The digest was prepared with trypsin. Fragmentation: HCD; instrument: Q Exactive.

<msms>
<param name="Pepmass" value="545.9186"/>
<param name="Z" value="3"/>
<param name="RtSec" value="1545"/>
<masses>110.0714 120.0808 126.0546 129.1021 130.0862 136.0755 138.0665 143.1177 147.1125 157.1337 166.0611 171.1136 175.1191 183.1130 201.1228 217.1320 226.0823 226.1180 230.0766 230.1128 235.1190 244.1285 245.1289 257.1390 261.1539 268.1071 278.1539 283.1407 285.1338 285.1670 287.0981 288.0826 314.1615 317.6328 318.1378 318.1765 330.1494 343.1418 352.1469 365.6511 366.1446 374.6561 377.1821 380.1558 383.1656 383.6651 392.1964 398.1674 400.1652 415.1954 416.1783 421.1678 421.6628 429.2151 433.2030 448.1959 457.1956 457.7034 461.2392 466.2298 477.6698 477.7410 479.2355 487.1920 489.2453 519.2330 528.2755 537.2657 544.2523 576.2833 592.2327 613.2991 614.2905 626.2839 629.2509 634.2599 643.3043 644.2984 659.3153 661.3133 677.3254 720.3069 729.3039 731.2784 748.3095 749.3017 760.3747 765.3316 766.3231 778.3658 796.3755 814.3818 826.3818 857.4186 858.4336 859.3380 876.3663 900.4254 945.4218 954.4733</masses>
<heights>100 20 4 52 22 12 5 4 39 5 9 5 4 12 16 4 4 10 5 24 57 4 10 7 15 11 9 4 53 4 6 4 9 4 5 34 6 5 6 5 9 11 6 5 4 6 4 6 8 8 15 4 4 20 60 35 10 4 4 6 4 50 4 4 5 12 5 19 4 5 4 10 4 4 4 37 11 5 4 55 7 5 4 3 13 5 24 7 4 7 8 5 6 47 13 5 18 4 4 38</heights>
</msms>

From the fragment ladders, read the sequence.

In neutral form, the 3+ precursor at m/z 545.9186 has a mass of 1634.734 Da.

Starting from water plus a proton (19.018), the y series reads from the C-terminus:
y1 147.1125: +128.0947 = K
y2 261.1539: +114.0414 = N
y3 318.1765: +57.0226 = G
y4 433.2030: +115.0265 = maybe D
y6 661.3133: +228.1103 = a gap that may be D + L/I, or E + V, or M + P (this step gives no order)
y7 760.3747: +99.0614 = V
What remains between the final y ion and the whole peptide (MH+)? 875.37 = an unread stretch

Reading from the N-terminal end, the b series starts at a proton (1.007):
b2 285.1338: +284.1265 = a gap that may be F + H (this step gives no order)
b3 448.1959: +163.0621 = Y
b4 519.2330: +71.0371 = A
b5 634.2599: +115.0269 = D
b6 748.3095: +114.0496 = N
b7 876.3663: +128.0568 = Q

Sequence with mass gaps: [gap 284.1265]YADNQV[gap 228.1103][gap 115.0265]GNK.

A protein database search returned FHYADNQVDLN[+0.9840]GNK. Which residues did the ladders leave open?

The gap of 284.1265 is FH, calculated 284.127.
The gap of 228.1103 is DL, calculated 228.111.
The gap of 115.0265 is N[+0.9840], calculated 115.027.
The peptide's calculated mass is 1634.732 Da.

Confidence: 99%
Fragment matches:
- 110.07: H immonium
- 120.08: F immonium
- 129.10: y1-H2O
- 130.09: y1-NH3
- 136.08: Y immonium
- 147.11: y1
- 230.08: internal DN
- 244.13: y2-NH3
- 257.14: a2
- 261.15: y2
- 285.13: b2
- 287.10: internal N[+0.9840]GN
- 317.63: b5 2+
- 318.18: y3
- 365.65: b6-H2O 2+
- 366.14: b6-NH3 2+
- 374.66: b6 2+
- 415.20: y4-H2O
- 416.18: y4-NH3
- 433.20: y4
- 448.20: b3
- 487.19: internal HYAD
- 519.23: b4
- 634.26: b5
- 643.30: y6-H2O
- 661.31: y6
- 720.31: a6
- 731.28: b6-NH3
- 748.31: b6
- 760.37: y7
- 859.34: b7-NH3
- 876.37: b7